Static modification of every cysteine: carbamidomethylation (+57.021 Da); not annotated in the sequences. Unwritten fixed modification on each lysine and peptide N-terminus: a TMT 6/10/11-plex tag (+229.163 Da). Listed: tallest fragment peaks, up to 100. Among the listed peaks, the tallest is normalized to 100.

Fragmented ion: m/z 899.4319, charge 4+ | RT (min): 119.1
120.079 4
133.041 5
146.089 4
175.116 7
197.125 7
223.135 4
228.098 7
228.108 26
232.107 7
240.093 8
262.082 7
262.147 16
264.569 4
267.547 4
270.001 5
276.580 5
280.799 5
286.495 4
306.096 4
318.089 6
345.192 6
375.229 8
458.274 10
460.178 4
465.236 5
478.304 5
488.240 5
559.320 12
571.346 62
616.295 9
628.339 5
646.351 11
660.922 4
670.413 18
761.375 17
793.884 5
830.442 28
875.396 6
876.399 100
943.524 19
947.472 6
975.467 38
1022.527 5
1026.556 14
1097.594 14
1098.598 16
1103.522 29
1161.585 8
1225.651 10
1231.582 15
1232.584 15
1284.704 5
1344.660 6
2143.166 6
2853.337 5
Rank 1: DLTSDDVQQLQNM[+15.9949]LGCELQAM[+15.9949]LCVPVISR
Probability: 99%
Modifications: oxidation on M13 and oxidation on M21 | Error: -11.6 ppm | Intensity explained: 77% | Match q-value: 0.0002 | Neutral mass: 3593.698 Da
Ions assigned: 876.399 -> b6, 571.346 -> y5, 975.467 -> b7, 1103.522 -> b8, 830.442 -> y7, 943.524 -> y8, 670.413 -> y6, 761.375 -> b5, 1098.598 -> y10-64 iso1, 262.147 -> y2, 1232.584 -> b9 iso1, 1231.582 -> b9, 1026.556 -> y9-64, 1097.594 -> y10-64, 559.320 -> b3, 646.351 -> b4, 458.274 -> b2, 1225.651 -> y11-64, 1161.585 -> y10, 375.229 -> y3, 175.116 -> y1, 197.125 -> internal VP, 262.082 -> internal NM[+15.9949], 345.192 -> b1, 318.089 -> internal SDD, 1344.660 -> b10, 947.472 -> a7, 628.339 -> b4-18, 133.041 -> imm C(cam), 460.178 -> internal LGCE

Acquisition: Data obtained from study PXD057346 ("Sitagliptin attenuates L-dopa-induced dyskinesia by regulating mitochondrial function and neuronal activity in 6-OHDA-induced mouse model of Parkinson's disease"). The sample derives from Mus musculus. Experimental condition: run type: fraction series; material: striatum; mixed conditions: vehicle + L-dopa and sitagliptin + L-dopa; fraction: fraction 03. The proteins underwent trypsin digestion. Instrument: Orbitrap Exploris 240, HCD.